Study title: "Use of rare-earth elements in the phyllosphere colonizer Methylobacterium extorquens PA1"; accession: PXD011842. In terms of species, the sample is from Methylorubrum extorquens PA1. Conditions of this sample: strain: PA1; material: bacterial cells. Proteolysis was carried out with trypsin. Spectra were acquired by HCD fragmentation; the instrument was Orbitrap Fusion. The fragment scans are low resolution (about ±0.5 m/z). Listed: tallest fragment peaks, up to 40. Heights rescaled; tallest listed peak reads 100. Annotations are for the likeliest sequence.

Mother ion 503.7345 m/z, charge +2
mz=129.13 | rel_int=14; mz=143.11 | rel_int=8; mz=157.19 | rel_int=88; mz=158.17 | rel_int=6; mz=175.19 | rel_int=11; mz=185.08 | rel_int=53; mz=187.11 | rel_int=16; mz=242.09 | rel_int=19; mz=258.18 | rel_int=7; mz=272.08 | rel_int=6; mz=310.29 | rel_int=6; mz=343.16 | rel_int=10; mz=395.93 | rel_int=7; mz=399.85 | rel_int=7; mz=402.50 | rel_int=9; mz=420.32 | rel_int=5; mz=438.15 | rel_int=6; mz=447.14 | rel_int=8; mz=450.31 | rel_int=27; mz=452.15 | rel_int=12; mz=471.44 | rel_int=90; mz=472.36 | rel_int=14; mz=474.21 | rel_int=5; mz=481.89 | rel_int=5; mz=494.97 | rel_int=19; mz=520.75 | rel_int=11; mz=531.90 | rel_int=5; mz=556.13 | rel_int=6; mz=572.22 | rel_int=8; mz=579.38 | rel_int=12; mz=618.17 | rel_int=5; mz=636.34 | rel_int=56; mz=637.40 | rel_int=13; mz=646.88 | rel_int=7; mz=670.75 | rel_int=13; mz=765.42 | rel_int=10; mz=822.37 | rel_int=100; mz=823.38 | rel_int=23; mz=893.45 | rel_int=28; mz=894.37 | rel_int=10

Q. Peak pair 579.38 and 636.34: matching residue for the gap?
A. The interval measures 56.96 and matches glycine (G), residue mass 57.02.

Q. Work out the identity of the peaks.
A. {"y1 +R": 175.19, "y4 +SGM": 450.31, "y5 +E": 579.38, "y6 +G": 636.34, "y7 +E": 765.42, "y8 +G": 822.37, "y9 +A": 893.45, "b2 +LA": 185.08, "b3 +G": 242.09, "a4": 343.16, "a2 or y1-H2O": 157.19, "prec-H2O²⁺": 494.97, "y6+i": 637.40, "y8+i": 823.38, "y9+i": 894.37}

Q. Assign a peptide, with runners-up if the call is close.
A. LAGEGESGMR (99%)

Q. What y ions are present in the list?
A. y1, y4, y5, y6, y7, y8 and y9.

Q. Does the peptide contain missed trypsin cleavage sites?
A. None present.